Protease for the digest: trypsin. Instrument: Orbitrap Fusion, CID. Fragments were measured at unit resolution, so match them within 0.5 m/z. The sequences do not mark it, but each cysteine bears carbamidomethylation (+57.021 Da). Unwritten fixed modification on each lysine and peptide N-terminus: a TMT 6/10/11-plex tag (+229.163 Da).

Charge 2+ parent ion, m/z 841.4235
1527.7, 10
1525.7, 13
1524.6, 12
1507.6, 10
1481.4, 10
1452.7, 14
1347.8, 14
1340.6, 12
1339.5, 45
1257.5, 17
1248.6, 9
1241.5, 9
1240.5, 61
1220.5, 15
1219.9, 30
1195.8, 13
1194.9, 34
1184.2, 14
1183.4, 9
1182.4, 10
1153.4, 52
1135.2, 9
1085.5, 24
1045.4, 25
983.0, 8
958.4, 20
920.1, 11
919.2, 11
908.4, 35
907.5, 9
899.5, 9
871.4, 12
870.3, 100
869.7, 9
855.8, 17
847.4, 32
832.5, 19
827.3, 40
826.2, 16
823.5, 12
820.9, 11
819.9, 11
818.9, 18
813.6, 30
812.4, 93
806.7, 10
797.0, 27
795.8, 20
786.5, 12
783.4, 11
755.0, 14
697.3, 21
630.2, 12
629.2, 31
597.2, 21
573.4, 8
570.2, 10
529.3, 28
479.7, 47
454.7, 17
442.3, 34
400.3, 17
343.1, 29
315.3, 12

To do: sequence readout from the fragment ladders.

The precursor ion at m/z 841.4235 carries charge 2+, so its neutral mass is 1680.832 Da.

y series from the C-terminal end, starting value H2O + H+ (19.018):
y 597.2: +578.2 = residues not identified by this step
y 783.4: +186.2 = a gap that could be W, or A + D, or E + G, or S + V
y 870.3: +86.9 = S
y 1153.4: +283.1 = a gap that could be P + W
y 1240.5: +87.1 = S
y 1339.5: +99.0 = V
The gap from the last y ion to the whole peptide (MH+) is 342.3, which corresponds to L/I with the terminal +229.16

b series from the N-terminal end, starting value H+ (1.007):
b1 343.1: +342.1 = L/I with the terminal +229.16
b2 442.3: +99.2 = V
b3 529.3: +87.0 = S
b5 697.3: +168.0 = a gap that could be A + P
b6 812.4: +115.1 = D
b7 899.5: +87.1 = S
b 1085.5: +186.0 = a gap that could be W, or A + D, or E + G, or S + V
b 1248.6: +163.1 = Y
b 1347.8: +99.2 = V
b 1507.6: +159.8 = C(+57.02)
Difference between MH+ less water and the last b ion: 156.2 = R

Together the steps give LVS[168.0]DS[186.0]YVCR, with each open stretch written as its mass. Leu and Ile weigh the same, so both are written L.

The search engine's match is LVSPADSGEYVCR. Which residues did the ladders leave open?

168.0 = PA (calculated 168.090)
186.0 = GE (calculated 186.064)
The whole peptide comes to 1680.834 Da, against 1680.832 measured.

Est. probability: 99%
Labelled peaks: 315.3 (a1); 343.1 (b1); 442.3 (b2); 529.3 (b3); 597.2 (y4); 697.3 (b5); 783.4 (y6); 812.4 (b6); 813.6 (b6 M+1); 832.5 (p-H2O^2+); 870.3 (y7); 871.4 (y7 M+1); 899.5 (b7); 1085.5 (b9); 1153.4 (y10); 1220.5 (a10); 1240.5 (y11); 1241.5 (y11 M+1); 1248.6 (b10); 1339.5 (y12); 1340.6 (y12 M+1); 1347.8 (b11); 1507.6 (b12)